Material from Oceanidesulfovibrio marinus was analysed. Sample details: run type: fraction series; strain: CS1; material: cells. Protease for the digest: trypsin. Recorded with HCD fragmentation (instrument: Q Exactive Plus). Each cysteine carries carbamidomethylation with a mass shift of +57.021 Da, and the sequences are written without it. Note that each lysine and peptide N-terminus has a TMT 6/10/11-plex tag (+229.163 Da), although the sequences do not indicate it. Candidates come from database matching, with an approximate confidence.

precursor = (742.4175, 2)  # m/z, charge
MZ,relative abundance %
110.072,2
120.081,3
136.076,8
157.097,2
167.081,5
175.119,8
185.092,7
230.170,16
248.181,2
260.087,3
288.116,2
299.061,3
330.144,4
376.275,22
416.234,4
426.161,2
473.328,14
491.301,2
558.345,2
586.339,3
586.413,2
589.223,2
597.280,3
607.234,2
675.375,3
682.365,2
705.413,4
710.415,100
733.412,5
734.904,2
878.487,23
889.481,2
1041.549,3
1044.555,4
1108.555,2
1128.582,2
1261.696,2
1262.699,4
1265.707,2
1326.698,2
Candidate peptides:
1. GEGLFM[+15.9949]LDK (90%)
Theoretical neutral mass: 1482.8158 Da
Mass error: +3.1 ppm
Taxon: Oceanidesulfovibrio marinus
Observed mass: 1482.820 Da
Order not shown by the fragments: G1-E2, G3-L4, M6-L7
Ion assignments: 376.275 = y1, 491.301 = y2, 416.234 = b2, 586.339 = b4, 733.412 = b5, 1108.555 = b8, 1044.555 = b8-CH4SO, 558.345 = a4, 705.413 = a5, 710.415 = precursor-CH4SO²⁺, 120.081 = imm. F, 230.170 = whole tag